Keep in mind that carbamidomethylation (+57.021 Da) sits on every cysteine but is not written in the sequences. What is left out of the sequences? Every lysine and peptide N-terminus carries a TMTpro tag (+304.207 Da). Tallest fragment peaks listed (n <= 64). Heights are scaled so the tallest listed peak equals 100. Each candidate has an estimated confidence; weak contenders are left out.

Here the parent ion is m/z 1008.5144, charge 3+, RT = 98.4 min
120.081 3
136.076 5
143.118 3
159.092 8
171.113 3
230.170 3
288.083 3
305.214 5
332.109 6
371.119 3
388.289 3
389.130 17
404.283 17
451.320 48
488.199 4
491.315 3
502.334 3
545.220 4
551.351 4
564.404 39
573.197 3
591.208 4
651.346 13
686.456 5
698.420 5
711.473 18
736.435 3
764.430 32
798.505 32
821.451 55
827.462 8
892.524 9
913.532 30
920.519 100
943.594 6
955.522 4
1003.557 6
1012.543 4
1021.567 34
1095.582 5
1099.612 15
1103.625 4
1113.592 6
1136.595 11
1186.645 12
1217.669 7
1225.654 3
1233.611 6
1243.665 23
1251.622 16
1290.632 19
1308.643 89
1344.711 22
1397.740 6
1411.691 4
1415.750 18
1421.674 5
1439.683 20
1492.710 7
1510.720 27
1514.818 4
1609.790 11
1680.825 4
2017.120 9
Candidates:
* VFFEQGTYQCLENCGTVALTIIR: 0.90
PTMs: only the fixed ones | Calculated monoisotopic mass: 3022.5217 Da | Error: -0.1 ppm | Explained intensity: 10% | Source protein: Sodium/calcium exchanger 1 (Slc8a1, Q01728) | Protein positions: 406-428 | Organism: Rattus norvegicus
Peak assignments: 502.334 = y4; 686.456 = y6; 943.594 = y9; 1103.625 = y10; 1217.669 = y11; 404.283 = b1; 551.351 = b2; 698.420 = b3; 827.462 = b4; 955.522 = b5; 1012.543 = b6; 1113.592 = b7; 1095.582 = b7-H2O; 120.081 = imm(F); 136.076 = imm(Y); 305.214 = whole tag

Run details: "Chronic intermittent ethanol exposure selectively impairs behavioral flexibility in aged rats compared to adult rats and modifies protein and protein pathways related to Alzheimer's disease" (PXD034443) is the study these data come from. Origin (species): Rattus norvegicus. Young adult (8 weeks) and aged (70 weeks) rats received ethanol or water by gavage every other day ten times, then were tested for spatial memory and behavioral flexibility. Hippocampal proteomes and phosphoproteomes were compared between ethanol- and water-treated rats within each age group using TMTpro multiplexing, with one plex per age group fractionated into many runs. The digest was prepared with trypsin. Instrument | Q Exactive HF.